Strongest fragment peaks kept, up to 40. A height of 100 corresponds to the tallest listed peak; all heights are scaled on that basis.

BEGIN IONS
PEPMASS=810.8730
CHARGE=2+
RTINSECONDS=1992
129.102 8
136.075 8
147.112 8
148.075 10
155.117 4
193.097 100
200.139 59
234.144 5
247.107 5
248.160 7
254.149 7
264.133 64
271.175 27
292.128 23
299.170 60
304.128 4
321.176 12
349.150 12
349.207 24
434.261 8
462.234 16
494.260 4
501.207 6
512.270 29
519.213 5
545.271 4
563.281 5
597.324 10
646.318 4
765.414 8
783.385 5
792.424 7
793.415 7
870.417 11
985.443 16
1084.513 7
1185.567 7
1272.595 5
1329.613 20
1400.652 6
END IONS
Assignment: (+57.02)-YAGSTVDSGEYLSSK
Match confidence: 85%
Modified residues: carbamidomethylation on the N-terminus
Calculated mass: 1619.7315 Da
Share of listed intensity explained: 53%
From protein: ABC transporter domain-containing protein (PHATRDRAFT_27838, B7G0T6)
Location: 817-831
Residues whose order the peaks leave open: G9-E10
Peak annotations:
- 129.102: y1-H2O
- 136.075: Imm-Y
- 147.112: y1
- 193.097: a1
- 234.144: y2
- 264.133: a2
- 292.128: b2
- 321.176: y3
- 349.150: b3
- 434.261: y4
- 519.213: b5-H2O
- 597.324: y5
- 783.385: y7
- 870.417: y8
- 985.443: y9
- 1084.513: y10
- 1185.567: y11
- 1272.595: y12
- 1329.613: y13
- 1400.652: y14

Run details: In terms of species, the sample is from Phaeodactylum tricornutum. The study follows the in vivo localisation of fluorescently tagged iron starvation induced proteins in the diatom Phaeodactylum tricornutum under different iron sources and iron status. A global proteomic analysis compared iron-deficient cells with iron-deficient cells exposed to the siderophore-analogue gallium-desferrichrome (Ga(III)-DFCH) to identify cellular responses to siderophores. Experimental condition: material: cells. The digestion used trypsin. MS/MS acquired on Q Exactive Plus.